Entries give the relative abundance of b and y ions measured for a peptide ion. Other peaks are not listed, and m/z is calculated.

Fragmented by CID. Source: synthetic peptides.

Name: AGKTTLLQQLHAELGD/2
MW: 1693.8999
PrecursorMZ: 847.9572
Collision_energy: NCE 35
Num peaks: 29
257.16 1 b3
304.15 2 y3
358.21 1 b4
459.26 3 b5
504.23 6 y5
562.29 3 y10++
572.34 12 b6
596.35 5 b11++
631.86 9 b12++
641.29 23 y6
685.42 24 b7
696.39 60 b13++
752.93 100 b14++
754.37 19 y7
781.44 52 b15++
783.93 10 y14++
812.44 5 y15++
813.48 16 b8
882.43 9 y8
941.54 7 b9
1010.49 11 y9
1054.63 18 b10
1123.57 23 y10
1191.68 16 b11
1236.66 9 y11
1262.72 5 b12
1337.71 8 y12
1391.76 4 b13
1438.75 7 y13

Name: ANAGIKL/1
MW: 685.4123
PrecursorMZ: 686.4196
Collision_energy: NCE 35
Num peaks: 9
257.12 4 b3
260.20 46 y2
314.15 21 b4
373.28 10 y3
427.23 100 b5
430.30 14 y4
501.34 35 y5
555.32 30 b6
615.38 8 y6

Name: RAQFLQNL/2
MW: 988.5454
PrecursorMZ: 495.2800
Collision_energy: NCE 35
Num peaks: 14
228.15 4 b2
246.14 21 y2
308.68 3 b5++
356.20 14 b3
372.71 11 b6++
374.20 18 y3
429.73 49 b7++
487.29 100 y4
503.27 9 b4
616.36 34 b5
634.36 6 y5
744.42 49 b6
762.41 3 y6
858.46 16 b7

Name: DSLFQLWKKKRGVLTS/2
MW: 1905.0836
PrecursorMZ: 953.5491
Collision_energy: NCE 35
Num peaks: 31
316.15 3 b3
444.78 2 y8++
463.22 4 b4
476.27 2 y5
509.77 1 b8++
591.28 4 b5
632.37 20 y6
637.87 2 b10++
658.41 6 y11++
704.36 9 b6
715.92 8 b11++
722.44 6 y12++
744.43 3 b12++
760.47 28 y7
793.96 37 b13++
795.98 14 y13++
850.50 55 b14++
852.52 10 y14++
888.56 41 y8
890.44 8 b7
896.04 100 y15++
901.03 51 b15++
1016.66 26 y9
1018.54 3 b8
1146.63 10 b9
1202.74 40 y10
1274.73 8 b10
1315.82 16 y11
1430.83 3 b11
1443.88 6 y12
1590.95 2 y13

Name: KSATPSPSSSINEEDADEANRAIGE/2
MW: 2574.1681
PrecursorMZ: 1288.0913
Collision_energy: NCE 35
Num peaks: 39
388.22 2 b4
545.30 5 y5
572.30 6 b6
659.35 6 y6
730.38 28 y7
756.39 2 b8
843.42 8 b9
859.43 79 y8
910.40 2 y17++
923.40 1 b18++
930.45 3 b10
974.45 16 y9
1002.44 18 y19++
1015.94 3 b20++
1043.54 9 b11
1045.49 100 y10
1093.99 5 b21++
1094.49 56 y21++
1129.51 7 b22++
1145.01 20 y22++
1157.58 5 b12
1160.52 29 y11
1180.53 8 y23++
1186.05 32 b23++
1214.56 22 b24++
1224.04 13 y24++
1289.56 3 y12
1415.66 10 b14
1418.60 9 y13
1530.69 48 b15
1532.65 33 y14
1601.73 4 b16
1645.73 6 y15
1716.76 34 b17
1732.76 11 y16
1819.79 5 y17
1845.80 6 b18
1906.83 2 y18
1916.84 3 b19